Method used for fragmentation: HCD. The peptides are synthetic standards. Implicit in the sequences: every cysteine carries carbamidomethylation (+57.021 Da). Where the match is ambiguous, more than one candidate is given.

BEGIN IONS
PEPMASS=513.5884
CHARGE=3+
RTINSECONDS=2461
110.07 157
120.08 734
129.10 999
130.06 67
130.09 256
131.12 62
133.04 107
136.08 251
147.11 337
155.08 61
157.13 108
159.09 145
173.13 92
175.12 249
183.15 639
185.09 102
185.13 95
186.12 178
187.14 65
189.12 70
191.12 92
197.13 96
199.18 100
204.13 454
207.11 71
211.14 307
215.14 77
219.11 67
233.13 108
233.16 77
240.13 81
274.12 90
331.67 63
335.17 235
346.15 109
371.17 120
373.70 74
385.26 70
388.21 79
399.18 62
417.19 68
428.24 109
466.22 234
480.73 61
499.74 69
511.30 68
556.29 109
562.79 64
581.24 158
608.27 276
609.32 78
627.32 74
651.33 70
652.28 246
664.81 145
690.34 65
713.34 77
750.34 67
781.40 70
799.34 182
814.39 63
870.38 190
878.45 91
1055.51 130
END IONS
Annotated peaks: 147.11 (y1) | 204.13 (y2) | 335.17 (y3) | 466.22 (y4) | 581.24 (y5) | 652.28 (y6) | 799.34 (y7) | 870.38 (y8) | 499.74 (y9++) | 1055.51 (y10) | 608.27 (y11++) | 664.81 (y12++) | 713.34 (y13++) | 211.14 (b2) | 129.10 (y1-H2O) | 130.09 (y1-NH3) | 186.12 (y2-H2O) | 183.15 (a2) | 191.12 (int(AF-CO)) | 219.11 (int(AF)) | 274.12 (int(LC)) | 346.15 (int(CGK)) | 371.17 (int(PLC)) | 417.19 (int(CGKA)) | 556.29 (int(PLCGK)) | 627.32 (int(PLCGKA)) | 120.08 (immonium F) | 133.04 (immonium C(cam))
Best candidate: LPLCGKAFADMMGK (very high)
Backbone bonds with an ion: 13 of 13 | Precursor neutral mass: 1537.743 Da | Residues the ladder does not order: none